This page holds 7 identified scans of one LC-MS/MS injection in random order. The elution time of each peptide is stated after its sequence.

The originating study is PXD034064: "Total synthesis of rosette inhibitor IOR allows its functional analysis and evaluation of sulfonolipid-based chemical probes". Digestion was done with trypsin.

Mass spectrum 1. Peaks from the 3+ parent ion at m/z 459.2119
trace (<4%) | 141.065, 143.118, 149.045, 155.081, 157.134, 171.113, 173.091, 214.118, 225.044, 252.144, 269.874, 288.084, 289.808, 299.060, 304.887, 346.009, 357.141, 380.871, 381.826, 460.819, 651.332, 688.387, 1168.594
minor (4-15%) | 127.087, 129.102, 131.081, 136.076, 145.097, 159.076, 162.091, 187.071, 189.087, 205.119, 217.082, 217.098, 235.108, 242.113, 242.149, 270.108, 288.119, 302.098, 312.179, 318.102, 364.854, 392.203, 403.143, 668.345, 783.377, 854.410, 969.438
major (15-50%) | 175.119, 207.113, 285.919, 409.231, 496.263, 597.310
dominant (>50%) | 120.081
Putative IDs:
#1 FSATDADATSPHR [very strong]
Identified fragments:
175.119 → y1
312.179 → y2
409.231 → y3
205.119 → y3^2+
496.263 → y4
597.310 → y5
668.345 → y6
783.377 → y7
854.410 → y8
969.438 → y9
235.108 → b2
392.203 → y3-NH3
217.098 → b2-H2O
207.113 → a2
131.081 → int(SA-CO)
141.065 → int(SA-H2O)
145.097 → int(AT-CO)
155.081 → int(AT-H2O)
159.076 → int(SA)
173.091 → int(AT)
187.071 → int(DA)
189.087 → int(TS)
217.082 → int(TD)
270.108 → int(ATD-H2O)
288.119 → int(ATD)
302.098 → int(DAD)
403.143 → int(TDAD)
120.081 → imm F
Retention time: 25.9 min

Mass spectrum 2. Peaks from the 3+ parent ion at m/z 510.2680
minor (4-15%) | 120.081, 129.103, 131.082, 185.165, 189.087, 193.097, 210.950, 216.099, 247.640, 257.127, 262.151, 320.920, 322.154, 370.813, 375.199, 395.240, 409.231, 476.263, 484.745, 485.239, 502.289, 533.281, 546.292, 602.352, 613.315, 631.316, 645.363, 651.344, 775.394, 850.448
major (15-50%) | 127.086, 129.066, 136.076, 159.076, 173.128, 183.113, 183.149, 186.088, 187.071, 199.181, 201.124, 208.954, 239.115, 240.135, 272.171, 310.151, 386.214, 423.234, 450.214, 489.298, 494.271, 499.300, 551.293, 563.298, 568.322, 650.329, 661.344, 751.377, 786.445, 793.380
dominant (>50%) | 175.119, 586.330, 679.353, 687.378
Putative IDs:
#1 HTAIAGQVTSLQM(+15.99)R [very strong]
Identified fragments:
175.119 → y1
322.154 → y2
450.214 → y3
563.298 → y4
650.329 → y5
751.377 → y6
850.448 → y7
239.115 → b2
310.151 → b3
423.234 → b4
494.271 → b5
247.640 → b5^2+
551.293 → b6
679.353 → b7
386.214 → y3-CH4SO
499.300 → y4-CH4SO
586.330 → y5-CH4SO
687.378 → y6-CH4SO
786.445 → y7-CH4SO
476.263 → b5-H2O
533.281 → b6-H2O
661.344 → b7-H2O
395.240 → a4
257.127 → int(AGQ)
Retention time: 36.3 min

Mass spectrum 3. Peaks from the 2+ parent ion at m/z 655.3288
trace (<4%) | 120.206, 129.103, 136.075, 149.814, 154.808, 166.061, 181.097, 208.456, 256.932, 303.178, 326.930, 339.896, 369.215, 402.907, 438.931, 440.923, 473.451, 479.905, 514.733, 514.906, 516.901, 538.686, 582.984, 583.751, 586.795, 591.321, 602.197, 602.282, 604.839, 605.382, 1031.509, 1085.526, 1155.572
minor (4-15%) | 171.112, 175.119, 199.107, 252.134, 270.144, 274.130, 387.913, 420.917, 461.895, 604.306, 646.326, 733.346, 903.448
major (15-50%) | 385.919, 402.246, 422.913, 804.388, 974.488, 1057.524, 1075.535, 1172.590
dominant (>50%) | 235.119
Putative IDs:
#1 HPTAVAESDVQR [very strong]
Identified fragments:
175.119 → y1
303.178 → y2
402.246 → y3
604.306 → y5
733.346 → y6
804.388 → y7
903.448 → y8
974.488 → y9
1075.535 → y10
1172.590 → y11
586.795 → y11^2+
235.119 → b2
1057.524 → y10-H2O
1155.572 → y11-NH3
646.326 → precursor-H2O^2+
171.112 → int(AV)
181.097 → int(PT-H2O)
199.107 → int(PT)
252.134 → int(PTA-H2O)
270.144 → int(PTA)
369.215 → int(PTAV)
Retention time: 19.9 min

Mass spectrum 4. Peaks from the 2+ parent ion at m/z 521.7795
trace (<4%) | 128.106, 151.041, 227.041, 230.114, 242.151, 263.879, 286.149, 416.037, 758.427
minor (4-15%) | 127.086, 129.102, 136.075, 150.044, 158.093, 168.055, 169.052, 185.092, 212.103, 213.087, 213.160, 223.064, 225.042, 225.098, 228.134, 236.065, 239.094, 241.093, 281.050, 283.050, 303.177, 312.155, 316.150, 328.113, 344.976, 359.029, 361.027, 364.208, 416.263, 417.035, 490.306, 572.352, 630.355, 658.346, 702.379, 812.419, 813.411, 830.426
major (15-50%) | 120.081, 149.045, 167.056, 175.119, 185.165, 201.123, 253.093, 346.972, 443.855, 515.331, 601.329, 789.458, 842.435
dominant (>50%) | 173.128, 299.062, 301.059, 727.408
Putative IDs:
#1 TVDPDVLQR [very strong]
Identified fragments:
175.119 → y1
303.177 → y2
416.263 → y3
515.331 → y4
630.355 → y5
727.408 → y6
364.208 → y6^2+
842.435 → y7
201.123 → b2
316.150 → b3
158.093 → y1-NH3
286.149 → y2-NH3
173.128 → a2
312.155 → int(VDP)
328.113 → int(DPD)
Retention time: 44.0 min

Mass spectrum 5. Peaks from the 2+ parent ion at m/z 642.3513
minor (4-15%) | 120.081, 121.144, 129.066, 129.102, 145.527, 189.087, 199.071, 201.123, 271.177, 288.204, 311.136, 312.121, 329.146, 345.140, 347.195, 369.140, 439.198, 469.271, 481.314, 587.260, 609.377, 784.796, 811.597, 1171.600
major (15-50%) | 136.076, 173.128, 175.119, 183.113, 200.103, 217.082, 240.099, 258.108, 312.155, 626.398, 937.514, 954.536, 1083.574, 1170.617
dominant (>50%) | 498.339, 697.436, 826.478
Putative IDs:
#1 LSEQEAQPIIR [very strong]
Identified fragments:
175.119 → y1
288.204 → y2
498.339 → y4
626.398 → y5
697.436 → y6
826.478 → y7
954.536 → y8
1083.574 → y9
1170.617 → y10
201.123 → b2
271.177 → y2-NH3
481.314 → y4-NH3
609.377 → y5-NH3
937.514 → y8-NH3
183.113 → b2-H2O
312.155 → b3-H2O
173.128 → a2
189.087 → int(SE-CO)
199.071 → int(SE-H2O)
200.103 → int(AQ)
217.082 → int(SE)
240.099 → int(EQ-H2O)
258.108 → int(EQ)
311.136 → int(QEA-H2O)
329.146 → int(QEA)
345.140 → int(SEQ)
Retention time: 44.6 min

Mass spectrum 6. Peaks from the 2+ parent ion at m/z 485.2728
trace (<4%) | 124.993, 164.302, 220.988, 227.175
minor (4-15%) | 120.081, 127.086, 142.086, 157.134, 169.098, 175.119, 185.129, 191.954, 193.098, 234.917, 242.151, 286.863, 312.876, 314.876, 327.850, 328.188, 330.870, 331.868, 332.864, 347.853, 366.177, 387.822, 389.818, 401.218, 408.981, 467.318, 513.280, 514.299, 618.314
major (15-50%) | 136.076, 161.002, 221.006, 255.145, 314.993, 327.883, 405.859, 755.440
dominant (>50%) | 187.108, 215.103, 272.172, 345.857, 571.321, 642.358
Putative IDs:
#1 DVLAGLEPR [very strong]
Identified fragments:
175.119 → y1
272.172 → y2
401.218 → y3
514.299 → y4
571.321 → y5
642.358 → y6
755.440 → y7
215.103 → b2
328.188 → b3
255.145 → y2-NH3
187.108 → a2
157.134 → int(LA-CO)
185.129 → int(LA)
242.151 → int(LAG)
Retention time: 60.6 min

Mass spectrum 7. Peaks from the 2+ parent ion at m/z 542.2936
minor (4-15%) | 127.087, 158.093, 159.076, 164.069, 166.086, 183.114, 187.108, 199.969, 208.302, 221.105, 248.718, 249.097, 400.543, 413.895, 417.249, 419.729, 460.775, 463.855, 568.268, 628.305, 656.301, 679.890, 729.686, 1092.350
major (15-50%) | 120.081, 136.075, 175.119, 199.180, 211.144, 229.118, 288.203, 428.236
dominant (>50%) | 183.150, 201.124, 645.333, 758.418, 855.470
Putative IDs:
#1 VEPLNNELR [very strong]
Identified fragments:
175.119 → y1
288.203 → y2
417.249 → y3
645.333 → y5
758.418 → y6
855.470 → y7
428.236 → y7^2+
229.118 → b2
158.093 → y1-NH3
628.305 → y5-NH3
419.729 → y7-NH3^2+
201.124 → a2
183.150 → int(PL-CO)
211.144 → int(PL)
Retention time: 41.5 min